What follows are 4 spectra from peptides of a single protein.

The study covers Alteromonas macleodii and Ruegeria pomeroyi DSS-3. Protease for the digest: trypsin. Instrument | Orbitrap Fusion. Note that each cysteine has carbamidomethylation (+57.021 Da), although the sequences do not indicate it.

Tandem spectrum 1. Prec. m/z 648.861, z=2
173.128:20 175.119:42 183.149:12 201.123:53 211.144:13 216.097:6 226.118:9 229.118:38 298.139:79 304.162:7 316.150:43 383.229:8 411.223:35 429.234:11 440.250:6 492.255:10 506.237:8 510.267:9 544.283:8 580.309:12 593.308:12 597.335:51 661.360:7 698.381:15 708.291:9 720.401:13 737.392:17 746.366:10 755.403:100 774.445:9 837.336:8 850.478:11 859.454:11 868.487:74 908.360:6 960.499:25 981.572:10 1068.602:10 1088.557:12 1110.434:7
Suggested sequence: DLSIIGTPPIDR (very strong, 99%)
Explained peaks: y7 = 755.403 | b3-H2O = 298.139 | y8 = 868.487 | a2 = 201.123 | y5 = 597.335 | b3 = 316.150 | y1 = 175.119 | b2 = 229.118 | b4-H2O = 411.223 | y7-H2O = 737.392 | y6 = 698.381 | internal-PI = 211.144 | internal-PI-CO = 183.149 | y5-NH3 = 580.309 | b4 = 429.234 | y8-H2O = 850.478 | y10 = 1068.602 | y9 = 981.572

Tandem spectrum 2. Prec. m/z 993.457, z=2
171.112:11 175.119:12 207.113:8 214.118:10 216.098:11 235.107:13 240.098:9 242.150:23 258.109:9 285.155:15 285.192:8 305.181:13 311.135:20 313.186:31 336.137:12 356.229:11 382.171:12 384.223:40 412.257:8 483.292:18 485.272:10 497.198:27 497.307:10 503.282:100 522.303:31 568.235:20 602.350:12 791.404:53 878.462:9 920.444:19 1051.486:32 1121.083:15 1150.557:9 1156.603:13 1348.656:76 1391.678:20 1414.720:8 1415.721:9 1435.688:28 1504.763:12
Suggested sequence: MGFSQSPTVMEPGDYAIR (very strong, 99%)
Explained peaks: y12 = 1348.656 | y7 = 791.404 | y9 = 1051.486 | y4 = 522.303 | y13 = 1435.688 | y8 = 920.444 | b3 = 336.137 | y1 = 175.119 | y10 = 1150.557
Probably co-isolated: AVAAAVLGDGNAVEFVPTTGK (2+), giving b2 = 171.112 | b3 = 242.150 | y3 = 305.181 | b4 = 313.186 | b5 = 384.223 | b6 = 483.292 | y5 = 503.282 | y6 = 602.350 | y8 = 878.462 | y14 = 1391.678 | y15 = 1504.763

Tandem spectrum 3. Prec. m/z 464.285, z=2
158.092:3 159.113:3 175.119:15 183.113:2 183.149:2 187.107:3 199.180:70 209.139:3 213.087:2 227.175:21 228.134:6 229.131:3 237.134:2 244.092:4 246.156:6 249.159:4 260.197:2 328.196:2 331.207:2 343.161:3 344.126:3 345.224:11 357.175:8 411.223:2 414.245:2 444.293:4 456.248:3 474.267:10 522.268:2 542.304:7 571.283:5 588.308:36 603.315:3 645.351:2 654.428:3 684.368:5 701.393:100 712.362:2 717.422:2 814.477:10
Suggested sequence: LILNEVAR (very strong, 99%)
Explained peaks: y6 = 701.393 | a2 = 199.180 | y5 = 588.308 | b2 = 227.175 | y1 = 175.119 | y3 = 345.224 | y4 = 474.267 | y7 = 814.477 | internal-LNE = 357.175 | internal-LN = 228.134 | y2 = 246.156 | y6-NH3 = 684.368 | y5-NH3 = 571.283 | internal-NE = 244.092 | internal-NEV = 343.161 | y1-NH3 = 158.092 | y2-NH3 = 229.131 | y3-NH3 = 328.196
Probably co-isolated: HVVGEPDPLIVGR (3+), giving b2 = 237.134 | y3 = 331.207 | y4 = 444.293 | b5 = 522.268 | y6 = 654.428

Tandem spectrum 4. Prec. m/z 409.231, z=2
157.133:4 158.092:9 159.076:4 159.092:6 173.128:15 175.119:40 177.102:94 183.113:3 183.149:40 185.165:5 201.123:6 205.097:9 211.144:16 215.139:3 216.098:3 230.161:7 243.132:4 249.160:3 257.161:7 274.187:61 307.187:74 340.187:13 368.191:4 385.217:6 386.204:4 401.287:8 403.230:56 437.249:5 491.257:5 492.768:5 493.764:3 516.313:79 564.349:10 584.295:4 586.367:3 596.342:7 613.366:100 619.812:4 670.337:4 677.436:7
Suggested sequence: GFPLEVR (very strong, 99%)
Explained peaks: y5 = 613.366 | a2 = 177.102 | y4 = 516.313 | y5++ = 307.187 | y2 = 274.187 | y3 = 403.230 | y1 = 175.119 | internal-PL-CO = 183.149 | internal-PL = 211.144 | internal-PLE = 340.187 | y1-NH3 = 158.092 | b2 = 205.097 | y5-NH3 = 596.342 | y2-NH3 = 257.161 | y3-H2O = 385.217 | internal-LE = 243.132 | y3-NH3 = 386.204 | internal-LE-CO = 215.139

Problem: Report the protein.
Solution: Transcription-repair-coupling factor (mfd, Q5LRQ1, Ruegeria pomeroyi).

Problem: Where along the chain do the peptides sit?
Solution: LILNEVAR (12-19), MGFSQSPTVMEPGDYAIR (133-150), GFPLEVR (663-669), DLSIIGTPPIDR (760-771).

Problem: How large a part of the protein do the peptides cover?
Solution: 45/1142 residues (4%).